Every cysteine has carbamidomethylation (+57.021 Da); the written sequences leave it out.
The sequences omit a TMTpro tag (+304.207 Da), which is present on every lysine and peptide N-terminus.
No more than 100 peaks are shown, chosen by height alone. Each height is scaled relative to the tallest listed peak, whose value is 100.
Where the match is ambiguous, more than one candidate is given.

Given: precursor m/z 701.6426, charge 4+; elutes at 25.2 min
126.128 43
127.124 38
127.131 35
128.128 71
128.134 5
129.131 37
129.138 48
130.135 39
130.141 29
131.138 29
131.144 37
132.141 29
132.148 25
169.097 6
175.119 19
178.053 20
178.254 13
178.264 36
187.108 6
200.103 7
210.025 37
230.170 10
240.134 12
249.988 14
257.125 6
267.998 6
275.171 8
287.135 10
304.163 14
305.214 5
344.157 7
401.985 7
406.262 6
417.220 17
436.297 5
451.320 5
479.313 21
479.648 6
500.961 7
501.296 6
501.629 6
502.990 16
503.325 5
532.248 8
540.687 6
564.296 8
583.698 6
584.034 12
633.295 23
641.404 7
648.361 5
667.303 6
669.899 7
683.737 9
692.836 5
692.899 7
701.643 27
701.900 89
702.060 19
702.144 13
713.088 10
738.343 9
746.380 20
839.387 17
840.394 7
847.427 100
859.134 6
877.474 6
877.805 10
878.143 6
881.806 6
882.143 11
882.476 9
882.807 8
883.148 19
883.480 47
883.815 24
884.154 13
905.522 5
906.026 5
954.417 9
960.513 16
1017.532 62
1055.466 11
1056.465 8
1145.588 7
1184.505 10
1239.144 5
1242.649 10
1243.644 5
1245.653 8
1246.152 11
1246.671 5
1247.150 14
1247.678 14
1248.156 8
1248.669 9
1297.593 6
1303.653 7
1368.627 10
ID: KKHEAIETDTAAYEER, almost certain
PTMs: only the fixed ones
Elemental formula: C104[13C]21H202N26[15N]6O39
Explained intensity: 49%
From protein: Spectrin beta chain, erythrocytic (Sptb, P15508)
Location: 454-469
Protein's organism: Mus musculus
Residues whose order the peaks leave open: K1-H3, A12-E14
Matched peaks:
tag reporter 126.128
tag reporter 127.124
tag reporter 127.131
tag reporter 128.128
tag reporter 128.134
tag reporter 129.131
tag reporter 129.138
tag reporter 130.135
tag reporter 130.141
tag reporter 131.138
tag reporter 131.144
tag reporter 132.141
tag reporter 132.148
y1 175.119
y2-17 287.135
y2 304.163
cleaved tag 305.214
b3^3+ 436.297
b4^3+ 479.313
b4^3+ iso1 479.648
b5^3+ 502.990
b5^3+ iso1 503.325
b6^3+ 540.687
b7^3+ 583.698
b7^3+ iso1 584.034
y5 667.303
prec^4+ 701.643
prec^4+ iso1 701.900
b11^3+ 713.088
y6 738.343
y7 839.387
y7 iso1 840.394
y8 954.417
y9 1055.466
y9 iso1 1056.465
y10 1184.505
y11 1297.593
y12 1368.627

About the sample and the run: Origin (species): Mus musculus. The sample: material: heart. Protein cleavage by trypsin. Instrument: Orbitrap Fusion Lumos; fragmentation: HCD.